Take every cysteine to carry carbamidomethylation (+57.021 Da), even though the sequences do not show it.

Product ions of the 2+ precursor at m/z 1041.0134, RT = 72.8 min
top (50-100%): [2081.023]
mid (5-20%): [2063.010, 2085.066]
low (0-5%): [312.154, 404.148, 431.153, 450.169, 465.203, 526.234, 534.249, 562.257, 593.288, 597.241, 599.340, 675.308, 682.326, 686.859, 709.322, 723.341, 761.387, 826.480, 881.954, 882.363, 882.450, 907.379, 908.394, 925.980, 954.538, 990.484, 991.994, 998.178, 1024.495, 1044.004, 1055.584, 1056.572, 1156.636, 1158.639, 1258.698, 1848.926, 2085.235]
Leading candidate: TMSELFDTTTQNITTHLK
Match probability: 99%
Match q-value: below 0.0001 | Species: Flavobacterium johnsoniae | Order taken from the database: S3-L5, D7-T8, N12-K18
Annotation: 431.153 (b4-H2O); 562.257 (b5); 686.859 (y12(2+)); 709.322 (b6); 826.480 (y7); 907.379 (b8-H2O); 954.538 (y8); 990.484 (y17(2+)); 1055.584 (y9); 1156.636 (y10); 1848.926 (y16); 2081.023 (p)

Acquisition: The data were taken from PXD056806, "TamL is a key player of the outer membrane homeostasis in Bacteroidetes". Derived from Flavobacterium johnsoniae. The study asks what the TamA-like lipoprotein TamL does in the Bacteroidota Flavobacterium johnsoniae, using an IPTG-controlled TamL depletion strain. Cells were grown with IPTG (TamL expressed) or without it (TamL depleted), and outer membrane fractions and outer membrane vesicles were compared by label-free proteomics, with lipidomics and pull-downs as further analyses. Sample details: medium: CYE medium. Enzyme used for proteolysis: trypsin. Spectra from timsTOF Pro.